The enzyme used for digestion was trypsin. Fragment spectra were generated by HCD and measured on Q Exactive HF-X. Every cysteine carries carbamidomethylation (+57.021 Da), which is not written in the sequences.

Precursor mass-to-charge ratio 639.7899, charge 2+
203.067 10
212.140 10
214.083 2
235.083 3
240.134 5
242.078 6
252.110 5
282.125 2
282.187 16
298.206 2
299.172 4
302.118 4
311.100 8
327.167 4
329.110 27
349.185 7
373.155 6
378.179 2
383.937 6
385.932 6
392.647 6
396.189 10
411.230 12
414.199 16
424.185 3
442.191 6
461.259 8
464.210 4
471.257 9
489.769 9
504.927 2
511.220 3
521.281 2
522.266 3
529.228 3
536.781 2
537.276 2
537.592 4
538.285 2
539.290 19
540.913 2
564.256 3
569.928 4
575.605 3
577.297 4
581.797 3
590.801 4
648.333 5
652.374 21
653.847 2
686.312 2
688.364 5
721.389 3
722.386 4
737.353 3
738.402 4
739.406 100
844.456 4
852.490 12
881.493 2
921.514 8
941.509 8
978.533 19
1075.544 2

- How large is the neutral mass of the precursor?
  From (m/z − 1.00728) × 2 we get 1277.565 Da.

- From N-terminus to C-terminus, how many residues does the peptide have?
  Length: 11 residues.

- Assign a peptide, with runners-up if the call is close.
  1) DSGS(ph)ISLQETR(+6) (prob. 99%)

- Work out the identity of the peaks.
  y2 282.187, y3 411.230, y4 539.290, y5 652.374, y6 739.406, y7 852.490, b2 203.067, y4-H2O 521.281, y4-NH3 522.266, y6-H2O 721.389, y6-NH3 722.386, y8-H3PO4 921.514, y8-H3PO4^2+ 461.259, y9-H3PO4 978.533, y9-H3PO4^2+ 489.769, b3-H2O 242.078, b4-H3PO4 329.110, b5-H3PO4 442.191, b6-H3PO4 529.228, precursor-H3PO4^2+ 590.801

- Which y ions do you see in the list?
  y2, y3, y4, y5, y6 and y7.